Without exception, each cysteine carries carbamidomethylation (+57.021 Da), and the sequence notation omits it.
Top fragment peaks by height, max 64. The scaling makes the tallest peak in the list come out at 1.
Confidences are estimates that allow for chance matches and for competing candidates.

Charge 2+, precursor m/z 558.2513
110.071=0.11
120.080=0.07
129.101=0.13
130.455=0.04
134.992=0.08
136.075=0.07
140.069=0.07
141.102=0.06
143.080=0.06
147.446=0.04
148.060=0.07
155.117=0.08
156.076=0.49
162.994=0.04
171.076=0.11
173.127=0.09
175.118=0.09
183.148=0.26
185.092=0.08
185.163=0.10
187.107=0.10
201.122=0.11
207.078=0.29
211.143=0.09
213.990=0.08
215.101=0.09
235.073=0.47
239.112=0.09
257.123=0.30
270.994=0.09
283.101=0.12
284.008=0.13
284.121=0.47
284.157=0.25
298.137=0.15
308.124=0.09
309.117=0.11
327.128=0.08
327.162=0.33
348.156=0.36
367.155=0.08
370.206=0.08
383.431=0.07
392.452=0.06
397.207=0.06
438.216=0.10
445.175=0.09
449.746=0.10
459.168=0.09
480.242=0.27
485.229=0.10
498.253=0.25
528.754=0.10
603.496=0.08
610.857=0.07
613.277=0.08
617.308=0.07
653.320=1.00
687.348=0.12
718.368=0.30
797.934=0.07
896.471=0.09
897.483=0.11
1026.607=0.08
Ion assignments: 156.076 y1 | 257.123 y2 | 370.206 y3 | 485.229 y4 | 653.320 y6 | 327.162 y6^2+ | 235.073 b2 | 348.156 b3 | 239.112 y2-H2O | 171.076 b2-CH4SO | 284.157 b3-CH4SO | 445.175 b4-H2O | 207.078 a2 | 173.127 int(SL-CO) | 201.122 int(SL) | 284.121 int(DPA) | 397.207 int(LDPA) | 498.253 int(PADLT) | 110.071 imm(H)
Candidate: M(+15.99)SLDPADLTH
Assignment confidence: confident
Modifications: oxidation on M1
From protein: Neudesin (NENF, Q9UMX5)
Location: 103-112
Species: Homo sapiens
Neutral mass: 1114.488 Da

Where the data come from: Taxonomy: Homo sapiens. The technique used to fragment the peptides was HCD.